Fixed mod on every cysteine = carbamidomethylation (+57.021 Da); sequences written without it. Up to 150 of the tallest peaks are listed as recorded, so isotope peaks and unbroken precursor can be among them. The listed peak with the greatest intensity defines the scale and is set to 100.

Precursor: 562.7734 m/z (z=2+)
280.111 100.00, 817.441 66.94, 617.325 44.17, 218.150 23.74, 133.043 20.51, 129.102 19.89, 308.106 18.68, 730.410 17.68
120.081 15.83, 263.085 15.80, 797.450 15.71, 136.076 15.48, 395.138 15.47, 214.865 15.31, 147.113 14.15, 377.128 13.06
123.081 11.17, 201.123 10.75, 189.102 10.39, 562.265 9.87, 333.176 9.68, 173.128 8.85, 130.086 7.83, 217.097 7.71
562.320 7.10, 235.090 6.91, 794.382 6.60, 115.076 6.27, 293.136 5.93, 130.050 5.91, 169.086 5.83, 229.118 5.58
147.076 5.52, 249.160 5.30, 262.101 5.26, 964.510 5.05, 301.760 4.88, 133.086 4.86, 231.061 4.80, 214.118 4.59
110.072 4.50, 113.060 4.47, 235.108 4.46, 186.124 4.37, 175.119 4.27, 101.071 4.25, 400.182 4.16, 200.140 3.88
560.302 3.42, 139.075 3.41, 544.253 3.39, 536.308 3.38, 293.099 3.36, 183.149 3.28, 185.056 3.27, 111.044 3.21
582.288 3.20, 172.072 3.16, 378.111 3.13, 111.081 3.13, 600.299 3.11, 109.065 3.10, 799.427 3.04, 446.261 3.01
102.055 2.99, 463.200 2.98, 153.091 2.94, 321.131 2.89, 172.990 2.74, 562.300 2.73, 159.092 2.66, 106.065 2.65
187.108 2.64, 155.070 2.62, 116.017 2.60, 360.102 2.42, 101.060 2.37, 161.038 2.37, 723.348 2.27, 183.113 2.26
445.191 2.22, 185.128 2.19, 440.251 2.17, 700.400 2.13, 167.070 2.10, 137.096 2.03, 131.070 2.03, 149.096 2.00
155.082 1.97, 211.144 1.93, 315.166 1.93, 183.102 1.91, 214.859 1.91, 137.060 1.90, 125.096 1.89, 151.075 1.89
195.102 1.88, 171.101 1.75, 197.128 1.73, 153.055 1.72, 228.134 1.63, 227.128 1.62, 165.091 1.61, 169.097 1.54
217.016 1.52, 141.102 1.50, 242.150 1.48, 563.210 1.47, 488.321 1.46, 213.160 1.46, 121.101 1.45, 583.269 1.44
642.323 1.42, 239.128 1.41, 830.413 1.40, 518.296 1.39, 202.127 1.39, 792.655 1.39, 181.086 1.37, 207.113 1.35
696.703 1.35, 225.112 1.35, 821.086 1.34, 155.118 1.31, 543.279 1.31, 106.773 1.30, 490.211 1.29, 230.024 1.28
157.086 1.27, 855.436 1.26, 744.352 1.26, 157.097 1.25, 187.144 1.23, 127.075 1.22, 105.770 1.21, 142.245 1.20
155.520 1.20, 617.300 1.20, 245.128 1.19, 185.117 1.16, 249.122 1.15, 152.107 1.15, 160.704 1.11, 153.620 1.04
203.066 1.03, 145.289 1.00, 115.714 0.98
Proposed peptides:
- CFSLGNLDAK 99%
Mods: only the fixed ones; Chemical formula: C48H77N13O16S; Theoretical neutral mass: 1123.5332 Da; Share of listed intensity explained: 55%; Bonds covered: 9 of 9; Protein match: GDP-mannose 4,6 dehydratase (GMDS, O60547); Position in protein: 237-246; Order not fixed by the main ion series: none
Fragment ions: 120.081 = Imm-F, 129.102 = y1-H2O, 130.086 = y1-NH3, 133.043 = a1, 147.113 = y1, 172.072 = internal-GN, 200.140 = y2-H2O, 201.123 = y2-NH3, 202.127 = y2-NH3 13C, 207.113 = internal-FS-CO, 217.097 = internal-FS-H2O, 218.150 = y2, 228.134 = internal-NL, 229.118 = internal-LD, 235.108 = internal-FS, 280.111 = a2, 308.106 = b2, 315.166 = y3-H2O, 333.176 = y3, 377.128 = b3-H2O, 395.138 = b3, 400.182 = internal-GNLD, 446.261 = y4, 490.211 = b4-H2O, 543.279 = y5-NH3, 560.302 = y5, 600.299 = y6-NH3, 617.325 = y6, 730.410 = y7, 799.427 = y8-H2O, 817.441 = y8, 964.510 = y9

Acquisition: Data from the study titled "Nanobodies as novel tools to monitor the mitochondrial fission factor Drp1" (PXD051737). Sample: Homo sapiens. The sample: strain: U2OS; material: cell lysate pull-down (bound fraction); extract: nanotrap immunoprecipitation. Protease for the digest: trypsin. The peptides were measured on Q Exactive HF. Multiply charged fragments may be listed at their singly charged m/z, since the data were charge-deconvoluted.